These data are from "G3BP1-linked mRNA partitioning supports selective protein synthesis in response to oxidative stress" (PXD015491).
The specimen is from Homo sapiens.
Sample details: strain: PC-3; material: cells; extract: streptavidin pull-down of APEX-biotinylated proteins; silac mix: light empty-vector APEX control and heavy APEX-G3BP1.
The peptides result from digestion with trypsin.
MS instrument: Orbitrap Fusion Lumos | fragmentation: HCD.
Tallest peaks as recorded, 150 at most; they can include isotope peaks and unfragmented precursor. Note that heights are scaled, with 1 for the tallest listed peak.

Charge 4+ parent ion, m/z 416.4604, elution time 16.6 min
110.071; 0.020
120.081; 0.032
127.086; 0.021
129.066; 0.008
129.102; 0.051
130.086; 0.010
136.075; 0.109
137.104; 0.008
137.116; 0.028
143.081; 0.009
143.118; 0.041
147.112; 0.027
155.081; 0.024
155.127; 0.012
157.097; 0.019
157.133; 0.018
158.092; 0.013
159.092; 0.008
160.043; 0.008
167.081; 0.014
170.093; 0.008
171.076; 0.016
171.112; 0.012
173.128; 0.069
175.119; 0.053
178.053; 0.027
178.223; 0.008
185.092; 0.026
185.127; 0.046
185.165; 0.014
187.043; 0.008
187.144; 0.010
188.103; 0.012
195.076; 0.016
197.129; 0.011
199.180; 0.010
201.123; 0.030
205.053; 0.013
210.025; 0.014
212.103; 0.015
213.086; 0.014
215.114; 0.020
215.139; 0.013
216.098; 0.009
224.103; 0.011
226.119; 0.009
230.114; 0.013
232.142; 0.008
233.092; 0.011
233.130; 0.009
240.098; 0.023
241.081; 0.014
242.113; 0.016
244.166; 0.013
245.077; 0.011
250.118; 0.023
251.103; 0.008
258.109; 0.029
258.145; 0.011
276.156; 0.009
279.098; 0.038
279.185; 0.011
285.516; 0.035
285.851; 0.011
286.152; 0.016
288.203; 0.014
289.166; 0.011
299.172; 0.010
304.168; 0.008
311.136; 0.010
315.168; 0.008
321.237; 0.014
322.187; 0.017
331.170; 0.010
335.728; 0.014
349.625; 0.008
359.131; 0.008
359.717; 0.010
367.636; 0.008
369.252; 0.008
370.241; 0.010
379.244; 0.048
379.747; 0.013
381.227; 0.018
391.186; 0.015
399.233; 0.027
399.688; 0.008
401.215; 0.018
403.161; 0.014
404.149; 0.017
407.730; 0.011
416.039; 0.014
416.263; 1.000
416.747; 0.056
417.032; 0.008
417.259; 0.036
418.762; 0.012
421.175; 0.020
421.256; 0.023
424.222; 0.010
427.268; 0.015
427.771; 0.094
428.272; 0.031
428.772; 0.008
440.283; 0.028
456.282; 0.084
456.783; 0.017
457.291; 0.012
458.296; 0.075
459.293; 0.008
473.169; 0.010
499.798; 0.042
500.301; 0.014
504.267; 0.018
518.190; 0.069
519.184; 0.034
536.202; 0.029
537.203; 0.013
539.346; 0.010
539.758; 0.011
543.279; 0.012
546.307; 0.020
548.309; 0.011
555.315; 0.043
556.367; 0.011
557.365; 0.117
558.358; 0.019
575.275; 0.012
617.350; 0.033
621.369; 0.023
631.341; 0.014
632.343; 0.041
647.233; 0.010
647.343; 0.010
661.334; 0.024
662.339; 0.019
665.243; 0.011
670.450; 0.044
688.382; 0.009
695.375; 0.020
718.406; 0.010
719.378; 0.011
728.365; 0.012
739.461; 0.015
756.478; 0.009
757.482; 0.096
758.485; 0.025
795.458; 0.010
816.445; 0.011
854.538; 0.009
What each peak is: 155.127 = y1 +K(+8) | 321.237 = y2 +R(+10) | 458.296 = y3 +H | 557.365 = y4 +V | 279.185 = y4++ | 670.450 = y5 +I | 335.728 = y5++ | 757.482 = y6 +S | 379.244 = y6++ | 854.538 = y7 +P | 427.771 = y7++ | 285.516 = y7+++ | 456.282 = y8++ +G | 499.798 = y9++ +S | 258.109 = b2 +QE | 421.175 = b3 +Y | 536.202 = b4 +D | 665.243 = b5 +E | 137.116 = y1-H2O | 440.283 = y3-H2O | 370.241 = y6-H2O++ | 418.762 = y7-H2O++ | 555.315 = y10-H2O++ | 240.098 = b2-H2O | 241.081 = b2-NH3 | 403.161 = b3-H2O | 404.149 = b3-NH3 | 518.190 = b4-H2O | 647.233 = b5-H2O | 230.114 = a2 | 127.086 = internal-GP-CO | 155.081 = internal-GP | 157.097 = internal-PS-CO | 167.081 = internal-PS-H2O | 173.128 = internal-SI-CO | 185.092 = internal-PS | 201.123 = internal-SI | 224.103 = internal-SGP-H2O | 242.113 = internal-SGP | 245.077 = internal-DE | 251.103 = internal-YD-CO | 279.098 = internal-YD | 110.071 = Imm-H | 136.075 = Imm-Y | 285.851 = y7+++ isotope | 379.747 = y6++ isotope | 428.272 = y7++ isotope | 428.772 = y7++ 2nd isotope | 456.783 = y8++ isotope | 500.301 = y9++ isotope | 537.203 = b4 isotope | 758.485 = y6 isotope
First choice: QEYDESGPSIVHR(+10)K(+8)
Match confidence: 99%
PTMs: a heavy SILAC label on R13 and a heavy SILAC label on K14
Chemical formula: C58[13C]12H109N15[15N]6O25
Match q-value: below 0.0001
Neutral mass: 1661.812 Da